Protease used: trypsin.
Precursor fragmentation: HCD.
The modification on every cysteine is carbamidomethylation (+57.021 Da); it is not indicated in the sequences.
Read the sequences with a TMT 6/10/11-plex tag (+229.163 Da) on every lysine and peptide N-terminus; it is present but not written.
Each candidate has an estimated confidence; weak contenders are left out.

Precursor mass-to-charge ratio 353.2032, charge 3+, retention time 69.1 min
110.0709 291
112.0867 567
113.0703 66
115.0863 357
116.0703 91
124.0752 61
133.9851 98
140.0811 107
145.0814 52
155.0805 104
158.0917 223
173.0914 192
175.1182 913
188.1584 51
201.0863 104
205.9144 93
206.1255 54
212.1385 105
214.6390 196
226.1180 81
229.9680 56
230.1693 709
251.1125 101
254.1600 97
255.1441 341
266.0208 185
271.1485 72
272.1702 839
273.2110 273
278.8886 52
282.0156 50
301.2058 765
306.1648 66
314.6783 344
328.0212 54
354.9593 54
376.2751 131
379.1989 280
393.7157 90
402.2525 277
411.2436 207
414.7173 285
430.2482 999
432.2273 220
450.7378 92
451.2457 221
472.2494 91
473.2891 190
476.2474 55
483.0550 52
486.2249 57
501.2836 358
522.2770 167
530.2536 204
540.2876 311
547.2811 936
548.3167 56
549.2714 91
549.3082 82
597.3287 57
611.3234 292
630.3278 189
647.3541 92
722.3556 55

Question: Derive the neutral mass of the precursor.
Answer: A neutral mass of 1056.588 Da follows from (m/z − 1.00728) × 3.

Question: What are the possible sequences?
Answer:
* AEAERPR (0.99)

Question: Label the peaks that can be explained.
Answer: 175.1182 y1 | 272.1702 y2 | 214.6390 y3++ | 314.6783 y5++ | 379.1989 y6++ | 301.2058 b1 | 430.2482 b2 | 501.2836 b3 | 630.3278 b4 | 393.7157 b5++ | 158.0917 y1-NH3 | 254.1600 y2-H2O | 255.1441 y2-NH3 | 411.2436 y3-NH3 | 206.1255 y3-NH3++ | 540.2876 y4-NH3 | 611.3234 y5-NH3 | 306.1648 y5-NH3++ | 273.2110 a1 | 402.2525 a2 | 473.2891 a3 | 173.0914 internal-EA-CO | 201.0863 internal-EA | 486.2249 internal-EAER | 112.0867 immonium R-NH3 | 230.1693 intact tag

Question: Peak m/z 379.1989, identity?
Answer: The ion at m/z 379.1989 is y6++, corresponding to the last 6 residues (EAERPR), charge 2+.

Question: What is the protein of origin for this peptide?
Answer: Uncharacterized protein (CHLRE_10g439750v5, A0A2K3DAE9), residues 674 to 680.

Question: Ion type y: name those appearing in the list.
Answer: y1, y2, y3, y5 and y6.